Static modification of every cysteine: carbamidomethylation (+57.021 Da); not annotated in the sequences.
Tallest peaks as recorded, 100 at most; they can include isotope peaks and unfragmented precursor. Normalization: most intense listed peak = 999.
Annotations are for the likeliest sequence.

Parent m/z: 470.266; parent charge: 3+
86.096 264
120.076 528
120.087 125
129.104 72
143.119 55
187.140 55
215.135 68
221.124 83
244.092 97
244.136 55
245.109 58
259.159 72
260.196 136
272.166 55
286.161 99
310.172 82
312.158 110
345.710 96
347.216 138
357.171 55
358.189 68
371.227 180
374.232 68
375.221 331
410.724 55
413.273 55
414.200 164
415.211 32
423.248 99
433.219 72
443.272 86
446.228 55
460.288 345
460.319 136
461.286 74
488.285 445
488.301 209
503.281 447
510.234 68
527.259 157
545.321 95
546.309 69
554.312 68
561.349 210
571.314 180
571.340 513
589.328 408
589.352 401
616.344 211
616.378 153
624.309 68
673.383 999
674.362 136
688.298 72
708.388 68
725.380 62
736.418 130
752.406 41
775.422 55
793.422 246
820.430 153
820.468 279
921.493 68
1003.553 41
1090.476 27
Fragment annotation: 86.096 is imm L/I | 129.104 is y(1)-18 | 244.092 is int DQ | 260.196 is y(2) | 286.161 is b(2)-18 | 347.216 is a(3) | 358.189 is b(3)-17 | 371.227 is y(3)-17 | 375.221 is b(3) | 410.724 is y(7)^2+ | 414.200 is int GLDQ | 488.301 is b(4) | 503.281 is y(4) | 561.349 is a(5) | 571.340 is b(5)-18 | 589.352 is b(5) | 616.378 is y(5) | 673.383 is y(6) | 736.418 is b(6) | 775.422 is b(7)-18 | 793.422 is b(7) | 820.468 is y(7) | 921.493 is y(8) | 1003.553 is b(9)-18
Call: RFALTFGLDQLK
Match confidence: 65%
Could also be: RFALTFGLDQIK, probability 35%

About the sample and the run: Material from Homo sapiens was analysed. Experimental condition: strain: 201B7 induced pluripotent stem cell line (passage 32); material: cell lysate tryptic digest. Digested with trypsin. Instrument: TripleTOF 5600.